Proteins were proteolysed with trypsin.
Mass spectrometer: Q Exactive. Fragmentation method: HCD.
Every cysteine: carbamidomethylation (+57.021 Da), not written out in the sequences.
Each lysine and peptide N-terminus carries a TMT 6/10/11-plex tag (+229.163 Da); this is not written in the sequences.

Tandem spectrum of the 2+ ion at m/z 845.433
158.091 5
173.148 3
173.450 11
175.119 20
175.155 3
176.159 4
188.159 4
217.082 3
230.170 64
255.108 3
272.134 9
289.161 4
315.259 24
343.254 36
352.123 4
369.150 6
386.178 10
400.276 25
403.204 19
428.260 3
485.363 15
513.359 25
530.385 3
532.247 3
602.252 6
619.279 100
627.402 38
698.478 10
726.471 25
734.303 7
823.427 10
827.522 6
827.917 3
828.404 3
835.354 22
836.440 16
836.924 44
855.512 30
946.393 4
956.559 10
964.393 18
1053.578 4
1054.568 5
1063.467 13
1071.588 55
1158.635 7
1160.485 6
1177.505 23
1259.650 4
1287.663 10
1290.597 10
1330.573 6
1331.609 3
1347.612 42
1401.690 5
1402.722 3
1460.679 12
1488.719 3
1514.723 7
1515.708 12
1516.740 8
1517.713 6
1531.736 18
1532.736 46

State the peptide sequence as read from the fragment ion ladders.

With m/z 845.433 and charge 2+, the precursor has a neutral mass of 1688.851 Da.

Start at 19.018 (water plus a proton) and follow the y series from the C-terminus:
y1 175.119: +156.101 = R
y2 289.161: +114.042 = N
y3 403.204: +114.043 = N
y4 532.247: +129.043 = E
y5 619.279: +87.032 = S
y6 734.303: +115.024 = D
y7 835.354: +101.051 = T
y8 964.393: +129.039 = E
y9 1063.467: +99.074 = V
y10 1177.505: +114.038 = N
y11 1290.597: +113.092 = L/I
y12 1347.612: +57.015 = G
The gap from the last y ion to the whole peptide (MH+) is 342.25, which corresponds to L/I with the terminal +229.16

Here is the b series, read from the N-terminus and starting from a proton (1.007):
b1 343.254: +342.247 = L/I with the terminal +229.16
b2 400.276: +57.022 = G
b3 513.359: +113.083 = L/I
b4 627.402: +114.043 = N
b5 726.471: +99.069 = V
b6 855.512: +129.041 = E
b7 956.559: +101.047 = T
b8 1071.588: +115.029 = D
b10 1287.663: +216.075 = a mass that would fit D + T, or E + S
Whole peptide (MH+, less water) minus the last b ion: 384.19 = an open gap

The matching peptide is LGLNVETDSENNR; 1688.853 Da is its calculated mass. The mass differences alone cannot distinguish L from I.

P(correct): 0.99
Annotated peaks:
* 158.091 = y1-NH3
* 175.119 = y1
* 217.082 = int(TD)
* 230.170 = cleaved tag
* 272.134 = y2-NH3
* 289.161 = y2
* 315.259 = a1
* 343.254 = b1
* 386.178 = y3-NH3
* 400.276 = b2
* 403.204 = y3
* 485.363 = a3
* 513.359 = b3
* 532.247 = y4
* 602.252 = y5-NH3
* 619.279 = y5
* 627.402 = b4
* 698.478 = a5
* 726.471 = b5
* 734.303 = y6
* 827.522 = a6
* 835.354 = y7
* 836.924 = parent-NH3(2+)
* 855.512 = b6
* 946.393 = y8-H2O
* 956.559 = b7
* 964.393 = y8
* 1053.578 = b8-H2O
* 1054.568 = b8-NH3
* 1063.467 = y9
* 1071.588 = b8
* 1160.485 = y10-NH3
* 1177.505 = y10
* 1287.663 = b10
* 1290.597 = y11
* 1347.612 = y12